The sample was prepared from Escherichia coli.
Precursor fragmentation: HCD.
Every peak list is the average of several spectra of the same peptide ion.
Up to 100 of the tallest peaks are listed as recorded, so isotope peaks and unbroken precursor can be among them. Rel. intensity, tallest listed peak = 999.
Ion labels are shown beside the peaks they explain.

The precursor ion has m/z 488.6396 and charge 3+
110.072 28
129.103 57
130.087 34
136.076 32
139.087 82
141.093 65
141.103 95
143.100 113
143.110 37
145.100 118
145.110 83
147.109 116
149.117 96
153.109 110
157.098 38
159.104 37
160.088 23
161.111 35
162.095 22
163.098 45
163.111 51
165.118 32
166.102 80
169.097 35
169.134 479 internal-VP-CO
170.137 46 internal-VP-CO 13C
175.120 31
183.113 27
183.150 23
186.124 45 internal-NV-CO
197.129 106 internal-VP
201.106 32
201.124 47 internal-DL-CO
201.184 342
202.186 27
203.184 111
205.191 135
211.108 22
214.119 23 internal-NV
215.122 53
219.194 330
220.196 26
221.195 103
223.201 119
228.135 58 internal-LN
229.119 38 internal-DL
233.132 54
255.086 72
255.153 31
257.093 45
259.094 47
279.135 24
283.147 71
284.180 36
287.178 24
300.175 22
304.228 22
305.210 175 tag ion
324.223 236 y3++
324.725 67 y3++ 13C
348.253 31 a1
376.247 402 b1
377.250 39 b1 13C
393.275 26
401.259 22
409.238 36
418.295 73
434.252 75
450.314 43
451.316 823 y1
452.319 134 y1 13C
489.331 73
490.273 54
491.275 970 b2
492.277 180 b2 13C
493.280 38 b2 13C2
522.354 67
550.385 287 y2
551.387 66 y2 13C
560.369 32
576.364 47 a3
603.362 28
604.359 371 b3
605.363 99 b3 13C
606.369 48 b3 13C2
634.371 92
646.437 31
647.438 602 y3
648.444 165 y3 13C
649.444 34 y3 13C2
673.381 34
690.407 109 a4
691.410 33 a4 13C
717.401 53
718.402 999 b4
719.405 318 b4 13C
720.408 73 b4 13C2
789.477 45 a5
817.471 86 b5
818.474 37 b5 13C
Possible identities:
1) (+304.21)-ADLNVPVK(+304.21) [99%]
Modified residues: an iTRAQ 8-plex tag on the N-terminus and an iTRAQ 8-plex tag on K8 | Elemental formula: C52[13C]14H114N16[15N]2O18 | Theoretical neutral mass: 1462.8969 Da | Bond coverage: 7 of 7 | Order taken from the database: none